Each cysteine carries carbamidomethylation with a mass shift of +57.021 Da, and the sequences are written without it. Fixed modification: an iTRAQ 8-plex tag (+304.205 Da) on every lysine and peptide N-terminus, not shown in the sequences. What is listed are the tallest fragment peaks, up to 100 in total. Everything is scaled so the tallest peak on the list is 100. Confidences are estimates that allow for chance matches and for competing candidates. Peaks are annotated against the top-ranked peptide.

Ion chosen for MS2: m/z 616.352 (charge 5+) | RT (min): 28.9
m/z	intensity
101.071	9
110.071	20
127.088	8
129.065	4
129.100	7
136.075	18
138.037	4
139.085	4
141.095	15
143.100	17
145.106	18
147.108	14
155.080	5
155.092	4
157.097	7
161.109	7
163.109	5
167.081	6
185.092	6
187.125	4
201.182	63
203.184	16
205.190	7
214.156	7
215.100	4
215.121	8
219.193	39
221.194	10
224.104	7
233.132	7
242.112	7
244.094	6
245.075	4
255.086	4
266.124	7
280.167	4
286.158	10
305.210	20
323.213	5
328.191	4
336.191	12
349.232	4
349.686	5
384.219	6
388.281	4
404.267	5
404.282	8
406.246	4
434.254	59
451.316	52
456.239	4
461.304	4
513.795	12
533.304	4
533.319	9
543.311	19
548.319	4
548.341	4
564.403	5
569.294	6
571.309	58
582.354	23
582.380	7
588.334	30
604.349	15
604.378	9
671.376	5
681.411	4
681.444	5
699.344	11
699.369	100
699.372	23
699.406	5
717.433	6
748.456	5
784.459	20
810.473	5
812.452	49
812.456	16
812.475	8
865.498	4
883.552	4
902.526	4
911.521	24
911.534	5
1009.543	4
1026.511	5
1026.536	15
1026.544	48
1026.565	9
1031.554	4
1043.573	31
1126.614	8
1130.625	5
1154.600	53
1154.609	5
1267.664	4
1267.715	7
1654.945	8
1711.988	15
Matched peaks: y1 +K = 451.32, y2 +M = 582.35, y4 +EV = 810.47, y9 = 1654.95, y10 +G = 1711.99, y11+++ +V = 604.35, b1 +E = 434.25, b2 +H = 571.31, b2++ = 286.16, b3 +Q = 699.37, b4 +I = 812.46, b5 +V = 911.52, b6 +D = 1026.54, b7 +Q = 1154.61, b8 +L = 1267.72, b6-NH3 = 1009.54, b7-NH3++ = 569.29, a2 = 543.31, a3 = 671.38, a4 = 784.46, a7 = 1126.61, internal GPS-H2O = 224.10, internal GPS = 242.11, immonium Q = 101.07, immonium H = 110.07, whole tag = 305.21
Putative peptide: EHQIVDQLVGPSLKDEVMK, 99%
Mods: only the fixed ones
Formula: C115[13C]21H229N34[15N]3O40S
Backbone bonds with an ion: 13 of 18
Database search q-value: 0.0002
Precursor neutral mass: 3076.724 Da
Residues whose order the peaks leave open: P11-D15, E16-V17

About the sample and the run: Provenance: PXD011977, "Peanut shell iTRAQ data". Taxonomy: Arachis hypogaea. Experimental condition: run type: fraction series; material: shell; extract: high-pH reversed-phase peptide fraction; itraq channels: mixed treatment conditions. Digestion: trypsin. MS used: TripleTOF 5600.